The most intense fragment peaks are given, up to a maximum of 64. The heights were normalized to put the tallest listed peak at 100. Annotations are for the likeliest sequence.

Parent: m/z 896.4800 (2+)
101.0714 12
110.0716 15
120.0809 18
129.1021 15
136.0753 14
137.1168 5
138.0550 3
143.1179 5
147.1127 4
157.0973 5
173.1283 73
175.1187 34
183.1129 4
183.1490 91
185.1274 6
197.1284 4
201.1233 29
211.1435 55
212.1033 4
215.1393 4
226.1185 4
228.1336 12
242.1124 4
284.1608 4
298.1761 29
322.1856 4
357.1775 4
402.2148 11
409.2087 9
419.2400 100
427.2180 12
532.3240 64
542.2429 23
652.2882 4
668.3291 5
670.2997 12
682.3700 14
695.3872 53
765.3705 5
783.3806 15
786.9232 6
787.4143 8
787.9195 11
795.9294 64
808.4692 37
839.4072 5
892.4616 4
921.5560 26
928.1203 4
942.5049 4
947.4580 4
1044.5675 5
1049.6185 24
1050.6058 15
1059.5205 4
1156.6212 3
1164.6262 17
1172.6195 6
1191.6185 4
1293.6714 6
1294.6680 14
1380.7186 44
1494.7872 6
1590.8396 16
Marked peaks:
  419.2400 y3+
  183.1490 int(PL-CO)
  173.1283 a2+
  532.3240 y4+
  795.9294 y13++
  211.1435 int(PL)
  695.3872 y5+
  1380.7186 y11+
  808.4692 y6+
  175.1187 y1+
  298.1761 b3+
  201.1233 b2+
  921.5560 y7+
  1049.6185 y8+
  542.2429 int(PLSED)
  120.0809 immonium F
  1590.8396 y13+
  136.0753 immonium Y
  1294.6680 y10+ M+1
  427.2180 int(PLSE)
  670.2997 int(PLSEDQ)
  101.0714 immonium Q
  787.9195 y13-NH3++ M+1
  402.2148 y3-NH3+
  787.4143 y13-NH3++
  1293.6714 y10+
  786.9232 y13-H2O++
  357.1775 int(DQL)
  197.1284 int(VP)
  322.1856 y2+
  183.1129 b2-H2O+
What it could be:
* TVPLSEDQLLYLPFR selected as M+1: probable, 90%
Modifications: none
Calculated mass: 1789.9614 Da
Intensity explained: 80%
Protein match: Prostatic acid phosphatase (ACP3, P15309)
Taxon: Homo sapiens
Precursor neutral mass: 1790.945 Da (M+1 peak)

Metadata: This sample is of Homo sapiens origin. Recorded for this sample: material: prostate tissue, FFPE radical prostatectomy; method: Super-SILAC spike-in standard, Q Exactive; extract: whole cell protein extract, FASP digest, SAX fractionation. The spectra were recorded with HCD fragmentation.